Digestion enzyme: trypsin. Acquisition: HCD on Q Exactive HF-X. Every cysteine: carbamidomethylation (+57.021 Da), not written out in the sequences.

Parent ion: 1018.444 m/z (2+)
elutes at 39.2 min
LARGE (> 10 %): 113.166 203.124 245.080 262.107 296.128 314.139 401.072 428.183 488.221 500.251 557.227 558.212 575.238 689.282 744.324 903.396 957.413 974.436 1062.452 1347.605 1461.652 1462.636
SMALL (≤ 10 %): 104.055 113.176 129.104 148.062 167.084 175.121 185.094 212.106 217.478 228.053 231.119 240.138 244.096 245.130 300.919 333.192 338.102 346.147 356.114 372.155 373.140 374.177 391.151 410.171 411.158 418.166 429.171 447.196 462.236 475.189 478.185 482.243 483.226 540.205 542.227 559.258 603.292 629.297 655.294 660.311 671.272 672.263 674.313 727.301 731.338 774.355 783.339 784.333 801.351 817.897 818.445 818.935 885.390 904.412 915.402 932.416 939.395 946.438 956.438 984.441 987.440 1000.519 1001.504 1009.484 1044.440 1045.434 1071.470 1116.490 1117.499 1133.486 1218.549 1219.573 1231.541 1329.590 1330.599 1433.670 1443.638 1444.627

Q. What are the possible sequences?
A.
1) MVDEKGNEAPFENPSENE: high

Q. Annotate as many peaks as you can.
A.
Imm-M 104.055
y1+ 148.062
PS-H2O internal 167.084
PS internal 185.094
a2+ 203.124
NP internal 212.106
b2+ 231.119
y2-H2O+ 244.096
y2-NH3+ 245.080
PF internal 245.130
y2+ 262.107
PSE-H2O internal 296.128
PSE internal 314.139
b3+ 346.147
GNEA internal 372.155
y3-H2O+ 373.140
PFE internal 374.177
y3+ 391.151
ENPS internal 428.183
a4+ 447.196
b4+ 475.189
y4+ 478.185
PFEN internal 488.221
y5-H2O+ 557.227
y5-NH3+ 558.212
y5+ 575.238
b5+ 603.292
b6+ 660.311
y6-H2O+ 671.272
y6-NH3+ 672.263
b12++ 674.313
y6+ 689.282
b7+ 774.355
b8-H2O+ 885.390
b8+ 903.396
a9+ 946.438
b9-NH3+ 957.413
b9+ 974.436
y9-H2O+ 1044.440
y9-NH3+ 1045.434
y9+ 1062.452
y10+ 1133.486
b11+ 1218.549
b12-H2O+ 1329.590
b12-H2O+ isotope 1330.599
b12+ 1347.605
b13-H2O+ 1443.638
b13-NH3+ 1444.627
b13+ 1461.652

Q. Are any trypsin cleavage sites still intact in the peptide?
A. 1 (after K5).

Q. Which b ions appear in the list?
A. b2, b3, b4, b5, b6, b7, b8, b9, b11, b12 and b13.

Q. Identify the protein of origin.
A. Exodeoxyribonuclease 7 small subunit (xseB, A0AAW9JST0, Carnobacterium maltaromaticum), residues 61 to 78.